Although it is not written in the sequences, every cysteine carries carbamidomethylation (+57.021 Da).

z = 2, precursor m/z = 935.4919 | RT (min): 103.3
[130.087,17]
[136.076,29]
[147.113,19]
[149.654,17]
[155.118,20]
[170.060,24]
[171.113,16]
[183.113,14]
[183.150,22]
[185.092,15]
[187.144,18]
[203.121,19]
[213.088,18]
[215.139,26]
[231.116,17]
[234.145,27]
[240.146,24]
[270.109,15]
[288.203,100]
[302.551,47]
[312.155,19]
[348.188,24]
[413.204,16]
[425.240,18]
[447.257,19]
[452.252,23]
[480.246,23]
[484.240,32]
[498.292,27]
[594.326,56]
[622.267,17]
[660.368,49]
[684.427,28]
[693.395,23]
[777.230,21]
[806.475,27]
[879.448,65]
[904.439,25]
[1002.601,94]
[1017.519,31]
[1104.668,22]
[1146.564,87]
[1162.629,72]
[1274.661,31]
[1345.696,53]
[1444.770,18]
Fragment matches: 147.11 y1 +K | 234.15 y2 +S | 348.19 y3 +N | 447.26 y4 +V | 594.33 y5 +F | 693.40 y6 +V | 806.48 y7 +L | 1002.60 y9 +PV | 1162.63 y10 +C | 130.09 y1-NH3 | 270.11 int. PDG | 480.25 int. PDGPL
Interpretation: IDPDGPLCPVLVFVNSK
Est. probability: 99%
Chemical formula: C85H136N20O25S | Monoisotopic mass: 1868.9706 Da | Precursor error: -0.7 ppm | Explained intensity: 29% | Bond coverage: 9 of 16 | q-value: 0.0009 | Protein match: Diacylglycerol kinase (KK1_018644, A0A151TAJ4) | Position in protein: 35-51 | Taxon: Cajanus cajan | Precursor neutral mass: 1868.969 Da

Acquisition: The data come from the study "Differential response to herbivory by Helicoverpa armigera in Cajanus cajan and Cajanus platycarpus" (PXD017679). This one is from Cajanus cajan. The sample: material: leaf. Proteolytic enzyme: trypsin. Run on Q Exactive HF.